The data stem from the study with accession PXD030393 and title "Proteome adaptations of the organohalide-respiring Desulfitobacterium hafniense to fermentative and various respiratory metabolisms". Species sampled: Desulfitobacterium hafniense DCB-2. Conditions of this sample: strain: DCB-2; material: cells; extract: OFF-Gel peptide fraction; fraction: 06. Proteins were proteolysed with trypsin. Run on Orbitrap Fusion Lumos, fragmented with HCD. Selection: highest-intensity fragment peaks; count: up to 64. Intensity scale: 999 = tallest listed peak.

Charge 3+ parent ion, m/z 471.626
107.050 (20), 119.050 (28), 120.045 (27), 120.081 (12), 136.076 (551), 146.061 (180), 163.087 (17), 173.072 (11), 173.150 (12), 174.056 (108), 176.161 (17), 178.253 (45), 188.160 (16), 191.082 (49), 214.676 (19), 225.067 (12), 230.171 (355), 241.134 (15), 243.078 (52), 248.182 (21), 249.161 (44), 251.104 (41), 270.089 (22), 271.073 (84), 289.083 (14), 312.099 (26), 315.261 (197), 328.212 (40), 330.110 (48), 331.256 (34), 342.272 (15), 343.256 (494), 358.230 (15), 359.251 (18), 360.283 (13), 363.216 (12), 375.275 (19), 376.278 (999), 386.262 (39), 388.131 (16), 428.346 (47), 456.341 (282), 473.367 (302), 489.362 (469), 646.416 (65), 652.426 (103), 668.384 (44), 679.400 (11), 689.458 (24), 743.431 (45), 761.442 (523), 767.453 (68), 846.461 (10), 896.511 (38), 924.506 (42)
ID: (+229.16)-IIW(+3.99)DYIK(+229.16) (0.90)
Molecular formula: C63[13C]8H111N11[15N]2O16
Monoisotopic mass: 1411.8481 Da
Matched intensity: 74%
Cleavages seen: 6 of 6
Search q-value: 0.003
Protein: Isocitrate dehydrogenase [NADP] (Dhaf_1523, B8FP50)
Protein positions: 21-27
Observed mass: 1411.856 Da
Residues whose order the peaks leave open: none
Ion assignments:
mz,ion
136.076,Y immonium
230.171,cleaved tag
315.261,a1+
343.256,b1+
359.251,y1-NH3+
376.278,y1+
428.346,a2+
456.341,b2+
489.362,y2+
646.416,b3+
652.426,y3+
743.431,b4-H2O+
761.442,b4+
767.453,y4+
896.511,a5+
924.506,b5+